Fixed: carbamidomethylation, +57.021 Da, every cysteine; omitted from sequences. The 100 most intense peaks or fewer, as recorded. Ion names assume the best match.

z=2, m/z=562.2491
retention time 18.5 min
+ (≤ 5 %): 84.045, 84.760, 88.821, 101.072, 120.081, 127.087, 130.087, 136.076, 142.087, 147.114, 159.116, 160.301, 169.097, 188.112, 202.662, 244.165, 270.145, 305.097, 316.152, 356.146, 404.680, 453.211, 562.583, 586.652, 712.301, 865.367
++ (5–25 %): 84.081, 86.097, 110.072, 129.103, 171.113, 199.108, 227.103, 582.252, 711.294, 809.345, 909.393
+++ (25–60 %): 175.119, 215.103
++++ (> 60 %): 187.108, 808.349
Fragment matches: [(175.119, "y1 +R"), (453.211, "y3 +YD"), (582.252, "y4 +E"), (711.294, "y5 +E"), (356.146, "y5²⁺"), (808.349, "y6 +P"), (404.680, "y6²⁺"), (909.393, "y7 +T"), (215.103, "b2 +DV"), (316.152, "b3 +T"), (187.108, "a2"), (171.113, "int(TP-CO)"), (199.108, "int(TP)"), (227.103, "int(PE)"), (84.045, "imm E-H2O"), (136.076, "imm Y"), (188.112, "a2 iso1"), (712.301, "y5 iso1")]
Top candidate: DVTPEEYDR (confidence 0.99)
Elemental formula: C47H70N12O20
Calculated mass: 1122.4829 Da
Intensity explained: 77%
Backbone bonds with an ion: 6 of 8
Neutral mass: 1122.484 Da
Stretches of unproven order: D1-V2, Y7-D8

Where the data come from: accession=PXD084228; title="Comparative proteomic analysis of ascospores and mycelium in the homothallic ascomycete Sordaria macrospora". Organism: Sordaria macrospora. Digestion of the proteins employed trypsin. Note that the data were acquired on Q Exactive HF with HCD fragmentation.